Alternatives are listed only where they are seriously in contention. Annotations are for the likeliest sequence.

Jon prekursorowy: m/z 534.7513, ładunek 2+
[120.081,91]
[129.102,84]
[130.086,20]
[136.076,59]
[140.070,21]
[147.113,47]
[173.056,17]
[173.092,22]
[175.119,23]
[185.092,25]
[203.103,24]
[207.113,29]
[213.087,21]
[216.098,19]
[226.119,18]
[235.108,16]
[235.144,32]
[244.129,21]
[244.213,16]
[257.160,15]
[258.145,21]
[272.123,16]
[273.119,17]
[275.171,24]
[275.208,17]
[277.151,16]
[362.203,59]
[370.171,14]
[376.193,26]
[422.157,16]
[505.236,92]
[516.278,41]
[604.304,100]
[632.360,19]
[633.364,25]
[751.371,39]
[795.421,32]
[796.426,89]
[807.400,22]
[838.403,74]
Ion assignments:
immonium F: 120.081
y1: 175.119
a2: 203.103
b2-H2O: 213.087
y3: 376.193
y4: 505.236
y5: 604.304
y6: 751.371
y7: 838.403
Assignment: ETSFVENSR
Probability: 99%
Modified residues: none
Mass error: -0.3 ppm
Explained intensity: 35%
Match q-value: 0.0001
From protein: Uncharacterized protein (EHI_035820, C4LY09)
Species: Entamoeba histolytica
Observed mass: 1067.488 Da
Stretches of unproven order: E1-T2, N7-S8

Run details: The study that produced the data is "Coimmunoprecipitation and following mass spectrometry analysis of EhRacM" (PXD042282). The biological source of the sample is Entamoeba histolytica HM-1:IMSS. Proteins were cut into peptides with trypsin. These spectra were measured on Orbitrap Fusion Lumos.